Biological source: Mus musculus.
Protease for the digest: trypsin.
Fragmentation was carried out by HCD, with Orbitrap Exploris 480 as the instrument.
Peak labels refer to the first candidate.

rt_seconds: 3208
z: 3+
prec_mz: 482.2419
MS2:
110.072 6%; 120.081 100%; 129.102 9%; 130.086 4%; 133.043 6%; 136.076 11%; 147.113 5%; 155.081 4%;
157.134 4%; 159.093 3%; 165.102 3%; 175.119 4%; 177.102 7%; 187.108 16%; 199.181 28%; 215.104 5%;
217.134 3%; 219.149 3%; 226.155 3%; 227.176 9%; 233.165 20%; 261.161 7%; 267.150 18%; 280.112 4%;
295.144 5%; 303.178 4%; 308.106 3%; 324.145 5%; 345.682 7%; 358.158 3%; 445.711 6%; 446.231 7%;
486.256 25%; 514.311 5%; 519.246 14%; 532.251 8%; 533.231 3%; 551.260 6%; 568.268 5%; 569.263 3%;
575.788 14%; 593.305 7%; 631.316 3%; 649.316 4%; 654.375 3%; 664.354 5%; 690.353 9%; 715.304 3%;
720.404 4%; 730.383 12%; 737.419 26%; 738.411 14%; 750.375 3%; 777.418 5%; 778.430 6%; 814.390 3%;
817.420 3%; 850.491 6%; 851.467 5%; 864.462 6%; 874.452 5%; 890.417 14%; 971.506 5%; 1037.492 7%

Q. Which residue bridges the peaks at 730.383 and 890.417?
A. A gap of 160.034 fits cysteine (C) with carbamidomethylation, residue mass 160.031.

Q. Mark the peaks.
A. {"y1 +K": 147.113, "y4 +NRP": 514.311, "y6 +SE": 730.383, "y7 +C[Carbamidomethyl]": 890.417, "y7^2": 445.711, "y8 +F": 1037.492, "y8^2": 519.246, "y9^2 +L": 575.788, "y10^2 +F": 649.316, "b2 +FF": 295.144, "y1-18": 129.102, "y1-17": 130.086, "y2-18": 226.155, "a2": 267.150, "immonium F": 120.081, "immonium C(cam)": 133.043}

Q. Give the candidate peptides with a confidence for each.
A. FFLFC[Carbamidomethyl]SENRPK [0.99]

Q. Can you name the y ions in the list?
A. y1, y4, y6, y7, y8, y9 and y10.

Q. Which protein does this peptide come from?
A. High mobility group protein B2 (Hmgb2, P30681), residues 102 to 112.